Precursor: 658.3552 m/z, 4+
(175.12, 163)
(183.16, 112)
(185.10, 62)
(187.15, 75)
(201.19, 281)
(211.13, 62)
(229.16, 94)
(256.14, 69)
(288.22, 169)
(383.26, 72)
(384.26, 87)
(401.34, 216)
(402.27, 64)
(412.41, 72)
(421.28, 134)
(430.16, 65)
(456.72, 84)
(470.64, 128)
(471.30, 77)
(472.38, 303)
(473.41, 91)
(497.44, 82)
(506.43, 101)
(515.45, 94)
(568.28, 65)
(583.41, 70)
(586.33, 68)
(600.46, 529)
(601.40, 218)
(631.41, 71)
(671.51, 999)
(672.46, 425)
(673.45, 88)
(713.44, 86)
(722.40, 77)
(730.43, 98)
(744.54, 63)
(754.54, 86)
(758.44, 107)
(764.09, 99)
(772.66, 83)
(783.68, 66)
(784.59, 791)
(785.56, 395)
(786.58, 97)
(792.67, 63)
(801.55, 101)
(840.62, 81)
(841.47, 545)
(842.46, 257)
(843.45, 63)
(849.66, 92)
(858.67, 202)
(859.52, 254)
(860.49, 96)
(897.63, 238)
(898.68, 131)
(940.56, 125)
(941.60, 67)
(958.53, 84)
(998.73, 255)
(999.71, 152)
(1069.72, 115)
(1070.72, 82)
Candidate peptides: {"EVATKTNDVAGDGTTTATLLAQAIIR": "99%"}
Modified residues: none | Monoisotopic mass: 2629.3923 Da | Share of listed intensity explained: 71% | Cleavages seen: 15 of 25 | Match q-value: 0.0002 | From protein: Chaperonin GroEL (groEL, B8I5W0) | Residues: 75-100 | Taxon: Ruminiclostridium cellulolyticum | Precursor neutral mass: 2629.392 Da
What each peak is: y6 at 671.51, y7 at 784.59, b8-H2O at 841.47, y5 at 600.46, y6 iso1 at 672.46, y7 iso1 at 785.56, y4 at 472.38, a2 or y3^2 at 201.19, y9 at 998.73, b8 at 859.52, y8 at 897.63, y3 at 401.34, b18-H2O^2 at 858.67, y2 at 288.22, y1 at 175.12, y9 iso1 at 999.71, y8 iso1 at 898.68, b9-H2O at 940.56, y10 at 1069.72, y16^2 or y24^3 at 801.55, y15-H2O^2 at 764.09, b8 iso1 at 860.49, b10^2 at 515.45, b2 at 229.16, y4 iso1 at 473.41, b9 at 958.53, y10 iso1 at 1070.72, y5-NH3 at 583.41, y3 iso1 at 402.27, b7 at 744.54, y16-H2O^2 at 792.67, b2-H2O at 211.13

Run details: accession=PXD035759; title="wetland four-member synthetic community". Proteolysis: trypsin. Data were collected with HCD fragmentation on LTQ Orbitrap Elite. Low-resolution MS/MS; allow 0.5 m/z on fragment masses.